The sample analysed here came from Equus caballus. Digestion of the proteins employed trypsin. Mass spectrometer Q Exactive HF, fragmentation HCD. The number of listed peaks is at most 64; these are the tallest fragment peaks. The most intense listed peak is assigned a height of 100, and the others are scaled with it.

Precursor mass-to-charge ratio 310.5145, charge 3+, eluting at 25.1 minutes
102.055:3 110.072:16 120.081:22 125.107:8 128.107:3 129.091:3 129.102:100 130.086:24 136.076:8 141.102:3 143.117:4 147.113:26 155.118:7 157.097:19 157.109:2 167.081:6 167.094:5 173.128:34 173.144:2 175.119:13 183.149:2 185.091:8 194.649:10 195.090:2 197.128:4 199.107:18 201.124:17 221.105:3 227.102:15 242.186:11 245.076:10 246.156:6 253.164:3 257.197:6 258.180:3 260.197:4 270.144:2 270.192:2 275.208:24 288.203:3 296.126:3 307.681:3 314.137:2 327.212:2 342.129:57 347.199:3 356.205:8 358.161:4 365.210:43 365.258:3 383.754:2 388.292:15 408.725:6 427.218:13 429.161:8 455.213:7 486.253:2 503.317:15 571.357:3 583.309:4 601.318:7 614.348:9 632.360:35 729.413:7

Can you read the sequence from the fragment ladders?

Precursor m/z 310.5145, charge 3+, neutral mass 928.522 Da.

y ions, from the C-terminus, starting at water plus a proton (19.018):
y1 147.113: +128.095 = K
y2 275.208: +128.095 = K
y3 388.292: +113.084 = L/I
y4 503.317: +115.025 = D
y5 632.360: +129.043 = E
y6 729.413: +97.053 = P
MH+ exceeds the last y ion by 200.12, corresponding to a gap, perhaps L/I + S, or T + V

b series, N-terminal residue first, counted from a proton (1.007):
b2 201.124: +200.117 = a gap, perhaps L/I + S, or T + V
b4 427.218: +226.094 = a gap, perhaps E + P

Putting the steps together: [gap 200.117]PEDLKK. This is not a full sequence. L is written for L/I.

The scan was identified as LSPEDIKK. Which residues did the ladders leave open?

- LS: calculated 200.116, observed 200.117
Its calculated mass is 928.523 Da, and the precursor gives 928.522.

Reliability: 0.99
Explained peaks: 102.055: imm. E, 129.102: y1-H2O, 130.086: y1-NH3, 147.113: y1, 157.097: internal SP-CO, 167.081: internal SP-H2O, 173.128: a2, 185.091: internal SP, 194.649: y3++, 199.107: internal PE-CO, 201.124: b2, 227.102: internal PE, 242.186: internal IK, 245.076: internal ED, 257.197: y2-H2O, 258.180: y2-NH3, 275.208: y2, 296.126: internal SPE-H2O, 307.681: y5-H2O++, 314.137: internal SPE, 342.129: internal PED, 356.205: y6-H2O++, 358.161: internal EDI, 365.210: y6++, 388.292: y3, 408.725: y7++, 427.218: b4, 429.161: internal SPED, 455.213: internal PEDI, 486.253: internal EDIK, 503.317: y4, 583.309: internal PEDIK, 614.348: y5-H2O, 632.360: y5, 729.413: y6